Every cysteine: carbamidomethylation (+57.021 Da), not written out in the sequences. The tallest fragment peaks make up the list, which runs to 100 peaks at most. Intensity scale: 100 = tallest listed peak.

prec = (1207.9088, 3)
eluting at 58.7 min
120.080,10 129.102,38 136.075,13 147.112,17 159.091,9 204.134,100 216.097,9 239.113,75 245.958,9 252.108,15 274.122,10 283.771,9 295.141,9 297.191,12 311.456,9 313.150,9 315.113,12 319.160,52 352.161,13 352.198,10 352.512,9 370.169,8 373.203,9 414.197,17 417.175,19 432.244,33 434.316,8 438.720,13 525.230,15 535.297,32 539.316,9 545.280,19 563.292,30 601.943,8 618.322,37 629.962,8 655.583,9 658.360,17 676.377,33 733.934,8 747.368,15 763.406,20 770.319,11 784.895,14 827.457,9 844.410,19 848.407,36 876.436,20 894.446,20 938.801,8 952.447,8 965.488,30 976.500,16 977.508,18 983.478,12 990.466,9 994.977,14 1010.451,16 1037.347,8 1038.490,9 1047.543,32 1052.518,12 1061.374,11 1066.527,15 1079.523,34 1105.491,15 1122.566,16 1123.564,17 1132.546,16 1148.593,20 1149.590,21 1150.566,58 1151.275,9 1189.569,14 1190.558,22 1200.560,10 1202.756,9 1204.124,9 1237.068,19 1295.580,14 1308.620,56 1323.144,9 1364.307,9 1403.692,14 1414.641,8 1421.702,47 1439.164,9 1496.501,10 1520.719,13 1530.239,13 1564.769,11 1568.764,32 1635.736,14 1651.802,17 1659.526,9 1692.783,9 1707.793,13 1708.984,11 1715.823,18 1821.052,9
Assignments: 147.112 y1 +K, 204.134 y2 +G, 319.160 y3 +D, 432.244 y4 +L, 618.322 y5 +W, 747.368 y6 +E, 848.407 y7 +T, 976.500 y8 +K, 1047.543 y9 +A, 1148.593 y10 +T, 1308.620 y11 +C, 1421.702 y12 +I, 1568.764 y13 +F, 784.895 y13(2+), 1715.823 y14 +F, 239.113 b2 +HT, 563.292 b6, 676.377 b7 +L, 763.406 b8 +S, 894.446 b9 +M, 965.488 b10 +A, 1079.523 b11 +N, 1150.566 b12 +A, 129.102 y1-18, 1403.692 y12-18, 545.280 b6-18, 658.360 b7-18, 373.203 b8-18(2+), 876.436 b9-18, 438.720 b9-18(2+), 1132.546 b12-18, 1189.569 b13-18, 1190.558 b13-17, 535.297 a6, 1122.566 a12, 216.097 int NT, 274.122 int IC, 295.141 int FF, 313.150 int PNT, 370.169 int GPNT, 417.175 int TEW, 120.080 immonium F, 159.091 immonium W, 977.508 y8 M+1, 1123.564 a12 M+1, 1149.590 y10 M+1
Candidate peptides:
- HTGPGILSMANAGPNTN[+0.9840]GSQFFICTAKTEWLDGK, 55%
- HTGPGILSMANAGPN[+0.9840]TNGSQFFICTAKTEWLDGK, 25%
- HTGPGILSMANAGPNTNGSQ[+0.9840]FFICTAKTEWLDGK, 15%
- HTGPGILSMANAGPNTNGSQFFICTAKTEWLDGK via the M+1 peak, 5%
Source protein: Peptidyl-prolyl cis-trans isomerase A (PPIA, P62937)
Residues: 92-125
Taxon: Homo sapiens

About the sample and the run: The sample derives from Homo sapiens. Sample conditions: clinical group: histologically normal; time: fetal; material: testis; extract: basic reversed-phase peptide fractionation; method: basic reversed-phase fractionation, LTQ Orbitrap Elite; fraction: 14. The digest was prepared with trypsin. Ions fragmented via HCD.